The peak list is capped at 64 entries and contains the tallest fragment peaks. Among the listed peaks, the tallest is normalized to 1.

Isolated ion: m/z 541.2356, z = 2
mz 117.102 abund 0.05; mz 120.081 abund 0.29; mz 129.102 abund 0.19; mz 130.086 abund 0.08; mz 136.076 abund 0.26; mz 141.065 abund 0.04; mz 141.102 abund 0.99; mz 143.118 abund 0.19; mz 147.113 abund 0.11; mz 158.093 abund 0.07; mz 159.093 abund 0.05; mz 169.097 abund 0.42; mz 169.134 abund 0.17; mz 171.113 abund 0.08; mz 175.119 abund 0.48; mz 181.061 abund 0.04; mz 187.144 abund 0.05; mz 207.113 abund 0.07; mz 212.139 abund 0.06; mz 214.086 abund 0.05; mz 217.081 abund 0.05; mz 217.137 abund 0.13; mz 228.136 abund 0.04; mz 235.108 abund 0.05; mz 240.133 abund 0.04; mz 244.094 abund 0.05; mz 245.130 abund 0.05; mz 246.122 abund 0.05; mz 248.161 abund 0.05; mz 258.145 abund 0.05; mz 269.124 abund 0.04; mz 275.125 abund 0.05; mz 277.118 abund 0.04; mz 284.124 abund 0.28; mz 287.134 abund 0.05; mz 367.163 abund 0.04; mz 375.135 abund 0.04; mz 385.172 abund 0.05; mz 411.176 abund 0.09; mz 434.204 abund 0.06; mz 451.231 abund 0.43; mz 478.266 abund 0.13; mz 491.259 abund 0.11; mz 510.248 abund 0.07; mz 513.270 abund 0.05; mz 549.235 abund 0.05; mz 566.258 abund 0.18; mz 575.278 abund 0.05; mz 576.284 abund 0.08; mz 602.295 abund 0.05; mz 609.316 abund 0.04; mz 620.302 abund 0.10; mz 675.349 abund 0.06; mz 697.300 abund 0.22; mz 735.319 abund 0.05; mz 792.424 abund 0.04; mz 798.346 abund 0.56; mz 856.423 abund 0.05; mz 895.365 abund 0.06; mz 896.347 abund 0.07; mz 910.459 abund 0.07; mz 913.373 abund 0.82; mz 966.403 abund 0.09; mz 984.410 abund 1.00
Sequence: PADTMDFER
Chance of being right: 99%
Other candidates: nothing close
Intensity explained: 67%; Backbone bonds with an ion: 7 of 8; From protein: Tumor suppressor candidate 3 (A0A8R2M0A9); Position in protein: 140-148; Neutral mass: 1080.457 Da
Assigned peaks:
984.41	y8
141.10	a2
913.37	y7
798.35	y6
175.12	y1
451.23	y3
169.10	b2
120.08	imm(F)
284.12	b3
697.30	y5
566.26	y4
966.40	y8-H2O
158.09	y1-NH3
896.35	y7-NH3
895.37	y7-H2O
434.20	y3-NH3
385.17	b4
287.13	y2-NH3
217.08	int(DT)
549.24	y4-NH3
277.12	int(FE)
367.16	b4-H2O

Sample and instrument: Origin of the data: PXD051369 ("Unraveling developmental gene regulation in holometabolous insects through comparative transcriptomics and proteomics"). The sample was taken from Bombyx mori. The proteins underwent trypsin digestion. Instrument: Orbitrap Exploris 480, HCD.